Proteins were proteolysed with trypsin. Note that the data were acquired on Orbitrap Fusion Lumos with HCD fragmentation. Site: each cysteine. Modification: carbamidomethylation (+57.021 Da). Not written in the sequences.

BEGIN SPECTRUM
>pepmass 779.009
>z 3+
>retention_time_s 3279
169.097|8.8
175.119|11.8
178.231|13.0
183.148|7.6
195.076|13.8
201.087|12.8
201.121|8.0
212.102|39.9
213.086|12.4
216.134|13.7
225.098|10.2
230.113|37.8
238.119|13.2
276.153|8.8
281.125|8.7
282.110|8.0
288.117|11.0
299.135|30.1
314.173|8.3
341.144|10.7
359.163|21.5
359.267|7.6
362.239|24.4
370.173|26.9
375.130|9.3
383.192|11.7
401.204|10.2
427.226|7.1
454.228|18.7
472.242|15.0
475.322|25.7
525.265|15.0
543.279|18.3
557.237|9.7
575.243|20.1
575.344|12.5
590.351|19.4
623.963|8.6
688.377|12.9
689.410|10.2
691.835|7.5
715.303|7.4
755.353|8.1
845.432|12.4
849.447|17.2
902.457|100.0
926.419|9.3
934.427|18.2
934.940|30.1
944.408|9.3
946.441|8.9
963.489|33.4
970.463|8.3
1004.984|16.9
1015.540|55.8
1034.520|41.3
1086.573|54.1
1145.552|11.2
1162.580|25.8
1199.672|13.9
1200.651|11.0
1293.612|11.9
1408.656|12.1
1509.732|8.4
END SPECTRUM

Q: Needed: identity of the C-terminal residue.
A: K, that is, lysine.

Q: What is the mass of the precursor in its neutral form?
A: Multiplying (m/z − 1.00728) by 3 gives a neutral mass of 2334.005 Da.

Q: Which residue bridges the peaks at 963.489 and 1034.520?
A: The difference is 71.031, which corresponds to alanine (A), residue mass 71.037.

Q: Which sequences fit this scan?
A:
* TQS[Phospho]APNFTDMQANCVDISKK (confidence 0.98)

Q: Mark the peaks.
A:
- 212.102: b2-H2O+
- 213.086: b2-NH3+
- 230.113: b2+
- 299.135: b3-H3PO4+
- 362.239: y3+
- 370.173: b4-H3PO4+
- 375.130: DMQ internal
- 475.322: y4+
- 575.243: PNFTD internal
- 590.351: y5+
- 689.410: y6+
- 755.353: y13++
- 849.447: y7+
- 934.427: y16++
- 944.408: b9-H3PO4+
- 963.489: y8+
- 1034.520: y9+
- 1145.552: y10-NH3+
- 1162.580: y10+
- 1293.612: y11+
- 1408.656: y12+
Looks chimeric with: ASAELALGENNEVLK (2+, m/z 779.41): b5+ 472.242, b6+ 543.279, y7+ 845.432, y8+ 902.457, y9+ 1015.540, y10+ 1086.573